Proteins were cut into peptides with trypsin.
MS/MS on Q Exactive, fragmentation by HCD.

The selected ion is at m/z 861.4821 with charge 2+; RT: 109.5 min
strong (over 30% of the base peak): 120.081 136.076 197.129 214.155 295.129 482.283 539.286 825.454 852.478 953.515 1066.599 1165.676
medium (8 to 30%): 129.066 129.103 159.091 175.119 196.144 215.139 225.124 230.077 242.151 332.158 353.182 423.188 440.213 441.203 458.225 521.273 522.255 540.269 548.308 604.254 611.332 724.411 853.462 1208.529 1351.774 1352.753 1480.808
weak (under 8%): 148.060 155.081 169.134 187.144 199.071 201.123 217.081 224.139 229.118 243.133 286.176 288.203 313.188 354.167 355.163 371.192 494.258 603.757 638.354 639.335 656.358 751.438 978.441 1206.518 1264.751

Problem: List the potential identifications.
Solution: QIESVVLQTLEGHLR, probability 0.99

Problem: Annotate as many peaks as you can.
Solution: {"y1": 175.119, "int TL-CO": 187.144, "int TL-H2O": 197.129, "int ES-H2O": 199.071, "a2": 214.155, "int TL": 215.139, "int ES": 217.081, "b2-H2O": 224.139, "b2-NH3": 225.124, "b2": 242.151, "int IE": 243.133, "int SVV": 286.176, "y2": 288.203, "b3-H2O": 353.182, "b3-NH3": 354.167, "b3": 371.192, "b4-H2O": 440.213, "b4-NH3": 441.203, "b4": 458.225, "y4": 482.283, "b5-H2O": 539.286, "b5-NH3": 540.269, "y5": 611.332, "b6-H2O": 638.354, "b6-NH3": 639.335, "b6": 656.358, "y6": 724.411, "b7-H2O": 751.438, "y7": 825.454, "p-H2O++": 852.478, "y8": 953.515, "y9": 1066.599, "y10": 1165.676, "y11": 1264.751, "y12": 1351.774, "y13": 1480.808}

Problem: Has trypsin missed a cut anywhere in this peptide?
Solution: There are none.